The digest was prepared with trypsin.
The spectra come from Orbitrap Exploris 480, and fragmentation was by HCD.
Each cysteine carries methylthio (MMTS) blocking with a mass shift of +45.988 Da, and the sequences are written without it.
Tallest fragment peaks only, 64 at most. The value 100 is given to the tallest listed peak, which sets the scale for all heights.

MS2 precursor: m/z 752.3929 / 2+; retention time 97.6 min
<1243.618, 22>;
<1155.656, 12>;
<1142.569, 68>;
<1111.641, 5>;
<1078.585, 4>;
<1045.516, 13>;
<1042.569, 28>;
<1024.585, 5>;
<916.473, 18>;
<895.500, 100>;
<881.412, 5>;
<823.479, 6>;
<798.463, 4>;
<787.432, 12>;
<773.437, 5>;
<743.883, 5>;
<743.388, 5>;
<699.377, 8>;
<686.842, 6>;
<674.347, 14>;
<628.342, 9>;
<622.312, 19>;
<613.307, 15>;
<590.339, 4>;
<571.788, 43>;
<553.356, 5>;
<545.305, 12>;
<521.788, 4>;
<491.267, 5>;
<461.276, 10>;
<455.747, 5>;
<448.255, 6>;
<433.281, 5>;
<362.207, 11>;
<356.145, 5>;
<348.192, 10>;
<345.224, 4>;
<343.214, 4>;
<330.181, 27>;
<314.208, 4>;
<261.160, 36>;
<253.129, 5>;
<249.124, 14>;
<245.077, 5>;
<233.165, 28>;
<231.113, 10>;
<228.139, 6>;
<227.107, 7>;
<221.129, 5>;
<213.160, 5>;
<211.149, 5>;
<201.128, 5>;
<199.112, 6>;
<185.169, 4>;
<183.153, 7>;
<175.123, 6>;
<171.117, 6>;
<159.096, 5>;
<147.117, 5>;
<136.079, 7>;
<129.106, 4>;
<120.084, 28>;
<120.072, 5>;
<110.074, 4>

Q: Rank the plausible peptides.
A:
* IFTPEELEAEIGR (confidence 0.99)

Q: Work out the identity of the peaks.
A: y3 345.224, y5 545.305, y6 674.347, y7 787.432, y8 916.473, y9 1045.516, y10 1142.569, y10^2+ 571.788, y11 1243.618, y11^2+ 622.312, b2 261.160, b3 362.207, y11-18^2+ 613.307, y12-18^2+ 686.842, a2 233.165, parent-18^2+ 743.388, int(FT-28) 221.129, int(FT-18) 231.113, int(FT) 249.124, int(PEE) 356.145, parent-18^2+ iso1 743.883

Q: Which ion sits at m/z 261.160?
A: You are looking at b2 at m/z 261.160, which corresponds to the first 2 residues (IF), charge 1+.

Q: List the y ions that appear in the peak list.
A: y3, y5, y6, y7, y8, y9, y10 and y11.

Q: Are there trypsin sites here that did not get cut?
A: Zero missed sites.